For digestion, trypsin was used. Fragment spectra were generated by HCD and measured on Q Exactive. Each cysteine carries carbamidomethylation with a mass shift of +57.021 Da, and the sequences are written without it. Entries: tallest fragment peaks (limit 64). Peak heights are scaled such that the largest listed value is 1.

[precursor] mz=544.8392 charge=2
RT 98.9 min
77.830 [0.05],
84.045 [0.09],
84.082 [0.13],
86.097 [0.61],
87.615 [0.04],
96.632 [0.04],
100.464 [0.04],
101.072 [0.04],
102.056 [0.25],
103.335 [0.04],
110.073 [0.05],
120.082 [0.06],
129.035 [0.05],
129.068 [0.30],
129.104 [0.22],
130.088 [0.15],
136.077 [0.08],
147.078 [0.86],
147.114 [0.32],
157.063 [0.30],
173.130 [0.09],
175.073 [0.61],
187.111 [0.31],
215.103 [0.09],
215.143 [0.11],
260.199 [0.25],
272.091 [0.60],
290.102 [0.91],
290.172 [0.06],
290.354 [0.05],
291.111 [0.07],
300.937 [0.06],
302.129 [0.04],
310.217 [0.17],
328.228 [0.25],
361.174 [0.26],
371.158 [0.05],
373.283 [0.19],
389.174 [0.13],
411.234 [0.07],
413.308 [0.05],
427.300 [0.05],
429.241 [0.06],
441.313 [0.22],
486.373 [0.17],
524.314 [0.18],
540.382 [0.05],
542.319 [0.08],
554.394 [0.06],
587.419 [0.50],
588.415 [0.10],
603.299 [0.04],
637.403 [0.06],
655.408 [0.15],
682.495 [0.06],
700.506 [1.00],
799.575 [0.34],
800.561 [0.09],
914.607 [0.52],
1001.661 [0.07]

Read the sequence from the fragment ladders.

With m/z 544.8392 and charge 2+, the precursor has a neutral mass of 1087.664 Da.

From a start of water plus a proton (19.018), the y ions read from the C-terminal end:
y1 147.114: +128.096 = K
y2 260.199: +113.085 = L/I
y3 373.283: +113.084 = L/I
y4 486.373: +113.090 = L/I
y5 587.419: +101.046 = T
y6 700.506: +113.087 = L/I
y7 799.575: +99.069 = V
y8 914.607: +115.032 = D
Last y ion to MH+: 174.06 = possibly S + S

From a start of one proton (1.007), the b ions read from the N-terminal end:
b2 175.073: +174.066 = possibly S + S
b3 290.102: +115.029 = D
b4 389.174: +99.072 = V
b6 603.299: +214.125 = perhaps L/I + T (order unknown)

Partial sequence: <174.066>DVLTLLLK. Any L could be I.

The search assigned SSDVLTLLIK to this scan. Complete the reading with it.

- SS: calculated 174.064, observed 174.066
The whole peptide comes to 1087.649 Da, against 1087.664 measured.

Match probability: 99%
Ions assigned: 700.51 (y6) | 290.10 (b3) | 147.08 (a2) | 86.10 (imm(L/I)) | 175.07 (b2) | 272.09 (b3-H2O) | 914.61 (y8) | 587.42 (y5) | 799.58 (y7) | 147.11 (y1) | 157.06 (b2-H2O) | 361.17 (a4) | 260.20 (y2) | 328.23 (internal LTL) | 441.31 (internal LTLL) | 129.10 (y1-H2O) | 373.28 (y3) | 310.22 (internal LTL-H2O) | 486.37 (y4) | 130.09 (y1-NH3) | 389.17 (b4) | 84.08 (imm(K-NH3)) | 215.14 (internal LT) | 429.24 (internal DVLT) | 682.50 (y6-H2O) | 371.16 (b4-H2O) | 603.30 (b6)